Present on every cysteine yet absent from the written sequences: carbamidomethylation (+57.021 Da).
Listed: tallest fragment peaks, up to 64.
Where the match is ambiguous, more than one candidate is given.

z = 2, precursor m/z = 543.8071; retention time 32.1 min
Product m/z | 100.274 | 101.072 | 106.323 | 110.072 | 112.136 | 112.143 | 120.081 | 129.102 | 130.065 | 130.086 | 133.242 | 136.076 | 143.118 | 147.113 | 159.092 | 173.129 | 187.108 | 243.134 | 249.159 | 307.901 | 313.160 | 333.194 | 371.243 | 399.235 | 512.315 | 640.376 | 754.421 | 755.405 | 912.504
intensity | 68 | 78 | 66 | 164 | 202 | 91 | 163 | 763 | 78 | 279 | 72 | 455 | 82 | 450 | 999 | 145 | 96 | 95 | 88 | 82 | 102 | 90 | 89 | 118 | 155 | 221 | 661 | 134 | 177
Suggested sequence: RELIQNWK [firm]
Modifications: none | Monoisotopic mass: 1085.5982 Da
Fragment annotation: 159.092 -> immonium W | 129.102 -> y_1-H2O | 754.421 -> b_6 | 147.113 -> y_1 | 130.086 -> y_1-NH3 | 640.376 -> b_5 | 912.504 -> y_7-H2O | 512.315 -> b_4 | 399.235 -> b_3 | 243.134 -> int(EL) | 333.194 -> y_2 | 371.243 -> a_3 | 101.072 -> immonium Q

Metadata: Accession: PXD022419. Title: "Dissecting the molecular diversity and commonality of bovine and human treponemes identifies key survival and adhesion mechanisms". The protease used was trypsin. The instrument used was Q Exactive.